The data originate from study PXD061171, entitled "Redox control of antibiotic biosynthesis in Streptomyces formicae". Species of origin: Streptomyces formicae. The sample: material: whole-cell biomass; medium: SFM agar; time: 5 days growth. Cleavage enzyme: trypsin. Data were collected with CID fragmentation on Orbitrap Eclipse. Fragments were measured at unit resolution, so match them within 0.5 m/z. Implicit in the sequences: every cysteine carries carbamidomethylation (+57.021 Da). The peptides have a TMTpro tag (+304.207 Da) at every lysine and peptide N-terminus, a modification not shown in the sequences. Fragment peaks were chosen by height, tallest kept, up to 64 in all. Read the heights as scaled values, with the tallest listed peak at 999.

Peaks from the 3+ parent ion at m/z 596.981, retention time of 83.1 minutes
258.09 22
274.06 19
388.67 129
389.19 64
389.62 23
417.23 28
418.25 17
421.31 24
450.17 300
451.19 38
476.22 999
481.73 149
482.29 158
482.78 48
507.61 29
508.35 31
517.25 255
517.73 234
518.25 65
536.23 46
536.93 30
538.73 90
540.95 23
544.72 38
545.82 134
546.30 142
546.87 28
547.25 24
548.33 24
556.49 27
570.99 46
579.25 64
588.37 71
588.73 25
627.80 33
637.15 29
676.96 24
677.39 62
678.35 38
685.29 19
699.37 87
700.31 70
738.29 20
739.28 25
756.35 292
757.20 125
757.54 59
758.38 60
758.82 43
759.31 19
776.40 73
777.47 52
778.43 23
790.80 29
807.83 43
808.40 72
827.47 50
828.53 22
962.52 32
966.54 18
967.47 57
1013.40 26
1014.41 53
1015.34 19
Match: LQMVGEAGYDFVR
Probability correct: 99%
Close rivals: none found
Modifications: only the fixed ones
Calculated monoisotopic mass: 1787.9201 Da
Bond coverage: 8 of 12
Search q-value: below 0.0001
Species: Streptomyces formicae
What each peak is:
b4 2+: 388.67
y3: 421.31
b6 2+: 481.73
b7 2+: 517.25
y4: 536.23
b8 2+: 545.82
b2: 546.30
b3: 677.39
y5: 699.37
y6: 756.35
y6 iso1: 757.20
b4: 776.40
y7: 827.47
y7 iso1: 828.53
b6: 962.52
y9: 1013.40